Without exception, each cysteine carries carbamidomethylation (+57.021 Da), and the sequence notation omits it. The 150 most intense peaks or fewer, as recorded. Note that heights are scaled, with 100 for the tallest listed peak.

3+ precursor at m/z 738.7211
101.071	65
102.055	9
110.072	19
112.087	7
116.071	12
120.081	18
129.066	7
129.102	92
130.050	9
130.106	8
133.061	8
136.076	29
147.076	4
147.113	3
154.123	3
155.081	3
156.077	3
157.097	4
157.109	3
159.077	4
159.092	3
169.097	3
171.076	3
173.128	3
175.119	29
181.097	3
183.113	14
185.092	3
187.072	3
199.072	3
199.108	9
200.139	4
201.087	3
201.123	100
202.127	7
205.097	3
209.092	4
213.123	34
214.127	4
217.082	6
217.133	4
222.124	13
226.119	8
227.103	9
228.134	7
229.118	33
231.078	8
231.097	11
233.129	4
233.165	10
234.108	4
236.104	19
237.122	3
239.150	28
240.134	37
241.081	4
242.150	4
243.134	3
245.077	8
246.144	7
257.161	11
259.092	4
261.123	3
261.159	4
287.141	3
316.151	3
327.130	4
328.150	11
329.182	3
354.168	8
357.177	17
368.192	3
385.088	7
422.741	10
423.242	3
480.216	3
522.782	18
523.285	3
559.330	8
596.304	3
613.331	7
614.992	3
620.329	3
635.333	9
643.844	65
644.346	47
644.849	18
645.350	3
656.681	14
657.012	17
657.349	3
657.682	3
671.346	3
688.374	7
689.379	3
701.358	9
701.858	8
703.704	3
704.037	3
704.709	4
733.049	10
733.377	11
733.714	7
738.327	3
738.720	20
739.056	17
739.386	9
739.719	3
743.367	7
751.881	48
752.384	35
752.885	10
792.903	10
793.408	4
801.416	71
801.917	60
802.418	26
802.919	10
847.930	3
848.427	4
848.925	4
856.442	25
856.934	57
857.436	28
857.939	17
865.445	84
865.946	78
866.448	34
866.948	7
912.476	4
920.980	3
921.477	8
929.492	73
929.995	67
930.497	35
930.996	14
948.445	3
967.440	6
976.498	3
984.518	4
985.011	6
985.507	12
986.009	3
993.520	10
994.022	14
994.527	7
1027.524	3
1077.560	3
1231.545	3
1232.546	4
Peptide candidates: {"DLQKQVTDLEAEREQKQR": "secure"}
Modified residues: none; Formula: C91H156N30O34; Theoretical neutral mass: 2213.1400 Da; Backbone bonds with an ion: 12 of 17; Protein: TNFAIP3-interacting protein 1 (TNIP1, Q15025); Measured neutral mass: 2213.141 Da; Order not fixed by the main ion series: D1-L2, L9-E10, A11-E12, Q15-Q17
Fragment ions: y1+ 175.119, y4+ 559.330, y5+ 688.374, y6++ 422.741, y8++ 522.782, y10++ 643.844, y11++ 701.358, y12++ 751.881, y13++ 801.416, y14++ 865.445, y15++ 929.492, y16++ 993.520, b2+ 229.118, b3+ 357.177, b5+ 613.331, y1-H2O+ 157.109, y5-NH3+ 671.346, y8-NH3+ 1027.524, y10-NH3++ 635.333, y12-NH3++ 743.367, y13-NH3++ 792.903, y14-H2O++ 856.442, y14-NH3++ 856.934, y15-NH3++ 920.980, y16-H2O++ 984.518, y16-NH3++ 985.011, b5-NH3+ 596.304, a2+ 201.123, a3+ 329.182, parent-NH3+++ 733.049, parent+++ 738.720, internal TD-H2O 199.072, internal QV-CO 200.139, internal EA 201.087, internal TD 217.082, internal QV 228.134, internal LQ 242.150, internal LE 243.134, internal QK 257.161, internal VTD 316.151, imm Q 101.071, imm E 102.055, imm R-NH3 112.087, a2+ isotope 202.127, y6++ isotope 423.242, y8++ isotope 523.285, y10++ isotope 644.346, y10++ 2nd isotope 644.849, y10++ 3rd isotope 645.350, y5+ isotope 689.379, y11++ isotope 701.858, parent-NH3+++ isotope 733.377, parent-NH3+++ 2nd isotope 733.714, parent+++ isotope 739.056, parent+++ 2nd isotope 739.386, parent+++ 3rd isotope 739.719, y12++ isotope 752.384, y12++ 2nd isotope 752.885, y13-NH3++ isotope 793.408, y13++ isotope 801.917, y13++ 2nd isotope 802.418, y13++ 3rd isotope 802.919, y14-NH3++ isotope 857.436, y14-NH3++ 2nd isotope 857.939, y14++ isotope 865.946, y14++ 2nd isotope 866.448, y14++ 3rd isotope 866.948, y15++ isotope 929.995, y15++ 2nd isotope 930.497, y15++ 3rd isotope 930.996, y16-NH3++ isotope 985.507, y16-NH3++ 2nd isotope 986.009, y16++ isotope 994.022, y16++ 2nd isotope 994.527

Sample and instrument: This sample is of Homo sapiens origin. HLA-DQ was affinity purified with anti-DQ antibody SPV-L3, and peptides were acid eluted and desalted on C18 tips. Analysis used nano-LC on a PepMap C18 15 cm column with a 45 min gradient, Q Exactive data-dependent MS/MS, and MaxQuant label-free quantification. The fragmentation method was HCD.